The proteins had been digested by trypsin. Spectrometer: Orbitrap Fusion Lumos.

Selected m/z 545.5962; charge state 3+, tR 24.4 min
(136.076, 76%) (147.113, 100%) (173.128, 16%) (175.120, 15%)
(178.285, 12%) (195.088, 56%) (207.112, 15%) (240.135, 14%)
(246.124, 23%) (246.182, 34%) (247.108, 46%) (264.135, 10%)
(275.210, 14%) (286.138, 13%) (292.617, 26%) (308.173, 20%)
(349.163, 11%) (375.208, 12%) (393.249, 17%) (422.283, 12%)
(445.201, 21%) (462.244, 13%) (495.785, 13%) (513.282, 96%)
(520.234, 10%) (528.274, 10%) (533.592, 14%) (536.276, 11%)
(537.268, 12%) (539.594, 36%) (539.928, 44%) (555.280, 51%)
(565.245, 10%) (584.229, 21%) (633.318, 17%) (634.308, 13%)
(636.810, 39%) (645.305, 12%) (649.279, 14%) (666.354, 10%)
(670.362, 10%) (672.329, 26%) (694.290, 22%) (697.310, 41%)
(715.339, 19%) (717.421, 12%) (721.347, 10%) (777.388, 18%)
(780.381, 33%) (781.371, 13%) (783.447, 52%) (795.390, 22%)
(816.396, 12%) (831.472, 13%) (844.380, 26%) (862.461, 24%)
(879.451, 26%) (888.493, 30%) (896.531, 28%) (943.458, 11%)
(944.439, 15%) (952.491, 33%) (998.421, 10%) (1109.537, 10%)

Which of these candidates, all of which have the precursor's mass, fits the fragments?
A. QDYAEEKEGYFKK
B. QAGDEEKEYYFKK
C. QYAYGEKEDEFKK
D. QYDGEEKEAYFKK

Answer: C (QYAYGEKEDEFKK).

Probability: 99%
Assignments: 147.113 is y1; 275.210 is y2; 422.283 is y3; 666.354 is y5; 795.390 is y6; 462.244 is y7(2+); 1109.537 is y9; 555.280 is y9(2+); 636.810 is y10(2+); 672.329 is y11(2+); 777.388 is y6-H2O; 565.245 is b5-H2O; 694.290 is b6-H2O; 264.135 is a2; 539.594 is parent-H2O(3+); 539.928 is parent-NH3(3+); 136.076 is imm Y